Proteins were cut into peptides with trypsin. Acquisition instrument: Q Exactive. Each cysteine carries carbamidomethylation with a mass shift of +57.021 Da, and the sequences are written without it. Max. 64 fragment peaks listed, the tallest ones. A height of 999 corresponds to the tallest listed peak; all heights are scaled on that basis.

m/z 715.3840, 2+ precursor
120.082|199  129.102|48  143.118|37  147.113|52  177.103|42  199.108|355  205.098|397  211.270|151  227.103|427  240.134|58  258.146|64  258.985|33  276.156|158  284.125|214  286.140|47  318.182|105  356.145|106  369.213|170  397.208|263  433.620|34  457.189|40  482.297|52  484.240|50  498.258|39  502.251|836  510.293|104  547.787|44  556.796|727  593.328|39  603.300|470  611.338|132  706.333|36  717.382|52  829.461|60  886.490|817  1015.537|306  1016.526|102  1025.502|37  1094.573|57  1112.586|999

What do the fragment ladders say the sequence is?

Precursor m/z 715.3840, charge 2+, neutral mass 1428.753 Da.

From the C-terminus, the y series, with water plus one proton (19.018) as its origin:
y1 147.113: +128.095 = K
y2 276.156: +129.043 = E
y4 502.251: +226.095 = a gap consistent with E + P
y5 603.300: +101.049 = T
y7 829.461: +226.161 = maybe L/I + L/I
y8 886.490: +57.029 = G
y9 1015.537: +129.047 = E
y10 1112.586: +97.049 = P
From the last y ion to the intact peptide (MH+): 317.17 = a gap of unknown composition

b series (read from the N-terminus; start 1.007, a proton):
b2 205.098: +204.091 = a gap consistent with F + G
b3 318.182: +113.084 = L/I

Together the steps give <gap 204.091>LPEG<gap 226.161>T<gap 226.095>EK, with each open stretch written as its mass. Leu and Ile weigh the same, so both are written L.

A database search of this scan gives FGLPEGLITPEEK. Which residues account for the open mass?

204.091: FG, 204.090 by calculation
226.161: LI, 226.168 by calculation
226.095: PE, 226.095 by calculation
Total: 1428.750 Da calculated, 1428.753 Da from the precursor.

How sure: 0.99
What each peak is: imm. F (120.08); y1-H2O (129.10); y1 (147.11); a2 (177.10); internal TP (199.11); b2 (205.10); internal PE (227.10); y2-H2O (258.15); y2 (276.16); internal PEG (284.13); b3 (318.18); internal PEE (356.15); internal GLPE (397.21); y4-H2O (484.24); y4 (502.25); internal PEGLI (510.29); y10-H2O^2 (547.79); y10^2 (556.80); y5 (603.30); internal PEGLIT (611.34); y7 (829.46); y8 (886.49); y9 (1015.54); y10-H2O (1094.57); y10 (1112.59)